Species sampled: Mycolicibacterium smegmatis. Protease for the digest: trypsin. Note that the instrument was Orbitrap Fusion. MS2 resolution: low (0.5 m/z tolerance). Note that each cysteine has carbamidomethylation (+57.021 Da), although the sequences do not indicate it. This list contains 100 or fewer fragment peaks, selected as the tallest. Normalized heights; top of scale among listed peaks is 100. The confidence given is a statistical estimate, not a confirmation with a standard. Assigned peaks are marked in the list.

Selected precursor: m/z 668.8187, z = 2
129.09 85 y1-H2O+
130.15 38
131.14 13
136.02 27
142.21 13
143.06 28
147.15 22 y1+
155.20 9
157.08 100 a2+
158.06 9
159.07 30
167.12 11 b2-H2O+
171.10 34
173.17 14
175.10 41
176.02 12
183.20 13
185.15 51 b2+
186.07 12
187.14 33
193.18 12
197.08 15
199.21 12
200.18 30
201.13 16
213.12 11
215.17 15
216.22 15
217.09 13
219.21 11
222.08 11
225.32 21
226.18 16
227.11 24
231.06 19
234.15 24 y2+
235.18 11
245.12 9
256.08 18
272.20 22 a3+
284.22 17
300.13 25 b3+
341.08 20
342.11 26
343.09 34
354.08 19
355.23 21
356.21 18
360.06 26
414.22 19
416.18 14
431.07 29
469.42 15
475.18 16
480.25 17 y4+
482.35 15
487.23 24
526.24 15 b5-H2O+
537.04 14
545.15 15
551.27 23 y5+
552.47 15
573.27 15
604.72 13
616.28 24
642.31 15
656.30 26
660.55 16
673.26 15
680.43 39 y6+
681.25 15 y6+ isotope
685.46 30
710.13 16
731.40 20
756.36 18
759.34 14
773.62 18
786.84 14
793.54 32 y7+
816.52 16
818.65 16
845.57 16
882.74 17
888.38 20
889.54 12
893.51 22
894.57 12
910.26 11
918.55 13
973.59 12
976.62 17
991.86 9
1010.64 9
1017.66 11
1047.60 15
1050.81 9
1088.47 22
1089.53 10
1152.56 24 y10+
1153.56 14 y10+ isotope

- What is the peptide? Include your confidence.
  1. ALDDEIEAM(+15.99)VSK	99%

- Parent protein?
  Enoyl-CoA hydratase domain-containing protein 3, mitochondrial (MSMEI_1554, I7FYG3), residues 187 to 198.

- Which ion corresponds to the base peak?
  m/z 157.08 represents a2+, namely the first 2 residues (AL), charge 1+, minus CO.

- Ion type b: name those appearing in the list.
  b2 and b3.